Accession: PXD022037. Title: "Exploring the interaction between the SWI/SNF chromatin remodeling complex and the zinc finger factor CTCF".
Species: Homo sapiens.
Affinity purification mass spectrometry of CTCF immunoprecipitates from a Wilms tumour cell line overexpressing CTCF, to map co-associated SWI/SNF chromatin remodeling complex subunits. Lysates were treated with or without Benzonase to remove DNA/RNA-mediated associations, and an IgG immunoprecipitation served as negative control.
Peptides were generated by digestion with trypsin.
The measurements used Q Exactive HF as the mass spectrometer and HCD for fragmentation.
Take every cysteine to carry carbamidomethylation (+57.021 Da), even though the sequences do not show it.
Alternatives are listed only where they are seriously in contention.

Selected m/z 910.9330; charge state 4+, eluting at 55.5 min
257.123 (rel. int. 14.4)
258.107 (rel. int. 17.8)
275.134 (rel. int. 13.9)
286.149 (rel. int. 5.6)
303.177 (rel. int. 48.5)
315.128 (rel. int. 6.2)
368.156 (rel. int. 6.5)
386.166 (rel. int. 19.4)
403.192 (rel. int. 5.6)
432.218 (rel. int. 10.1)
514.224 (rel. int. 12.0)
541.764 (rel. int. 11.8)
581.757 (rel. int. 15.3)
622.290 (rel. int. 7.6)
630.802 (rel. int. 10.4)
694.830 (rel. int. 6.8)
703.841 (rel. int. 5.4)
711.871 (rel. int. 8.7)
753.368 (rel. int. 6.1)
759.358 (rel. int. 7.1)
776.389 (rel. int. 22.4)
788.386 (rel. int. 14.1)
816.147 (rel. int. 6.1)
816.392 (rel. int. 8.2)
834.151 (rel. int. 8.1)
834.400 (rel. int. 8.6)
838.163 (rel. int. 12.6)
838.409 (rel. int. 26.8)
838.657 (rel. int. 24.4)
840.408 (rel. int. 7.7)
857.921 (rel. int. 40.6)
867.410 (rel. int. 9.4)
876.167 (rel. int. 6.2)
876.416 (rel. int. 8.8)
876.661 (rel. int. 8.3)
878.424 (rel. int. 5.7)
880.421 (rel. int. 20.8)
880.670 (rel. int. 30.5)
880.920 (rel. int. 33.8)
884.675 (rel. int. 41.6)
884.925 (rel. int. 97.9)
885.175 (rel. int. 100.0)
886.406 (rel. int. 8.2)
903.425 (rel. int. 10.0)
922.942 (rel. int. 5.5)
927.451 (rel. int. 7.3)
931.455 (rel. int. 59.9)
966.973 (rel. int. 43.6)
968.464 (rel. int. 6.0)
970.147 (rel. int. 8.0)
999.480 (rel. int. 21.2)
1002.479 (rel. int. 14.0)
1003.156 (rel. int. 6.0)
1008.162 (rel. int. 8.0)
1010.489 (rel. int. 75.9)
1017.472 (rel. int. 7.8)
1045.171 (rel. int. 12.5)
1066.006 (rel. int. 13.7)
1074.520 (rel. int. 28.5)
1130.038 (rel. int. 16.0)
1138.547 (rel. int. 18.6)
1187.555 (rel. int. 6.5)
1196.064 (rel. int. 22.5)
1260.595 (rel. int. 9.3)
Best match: not identified
Precursor neutral mass: 3639.703 Da